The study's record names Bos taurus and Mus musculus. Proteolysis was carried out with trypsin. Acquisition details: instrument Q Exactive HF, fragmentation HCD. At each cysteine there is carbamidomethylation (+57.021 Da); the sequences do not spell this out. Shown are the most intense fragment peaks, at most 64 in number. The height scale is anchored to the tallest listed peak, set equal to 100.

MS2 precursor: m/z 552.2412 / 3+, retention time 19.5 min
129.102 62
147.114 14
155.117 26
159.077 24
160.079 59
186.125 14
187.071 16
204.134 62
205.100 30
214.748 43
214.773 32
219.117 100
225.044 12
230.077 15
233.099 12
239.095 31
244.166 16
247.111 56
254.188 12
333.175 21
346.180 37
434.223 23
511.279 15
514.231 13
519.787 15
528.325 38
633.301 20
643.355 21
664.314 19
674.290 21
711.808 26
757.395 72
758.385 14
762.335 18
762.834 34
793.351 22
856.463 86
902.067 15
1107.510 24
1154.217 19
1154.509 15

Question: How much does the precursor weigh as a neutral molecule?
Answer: 1653.702 Da; that is (m/z − 1.00728) times 3.

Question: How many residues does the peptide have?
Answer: Its length is 15 residues.

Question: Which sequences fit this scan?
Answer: MTGEEGEKETETEGK
Certainty: 99%

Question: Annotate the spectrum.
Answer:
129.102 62 y1-18
147.114 14 y1
155.117 26 ?
159.077 24 ?
160.079 59 ?
186.125 14 y2-18
187.071 16 ?
204.134 62 y2
205.100 30 a2
214.748 43 ?
214.773 32 ?
219.117 100 ?
225.044 12 ?
230.077 15 ?
233.099 12 b2
239.095 31 ?
244.166 16 ?
247.111 56 ?
254.188 12 ?
333.175 21 y3
346.180 37 ?
434.223 23 y4
511.279 15 ?
514.231 13 ?
519.787 15 ?
528.325 38 ?
633.301 20 ?
643.355 21 ?
664.314 19 y6
674.290 21 y12-18^2
711.808 26 y13^2
757.395 72 ?
758.385 14 ?
762.335 18 y14^2
762.834 34 ?
793.351 22 y7
856.463 86 ?
902.067 15 ?
1107.510 24 y10
1154.217 19 ?
1154.509 15 ?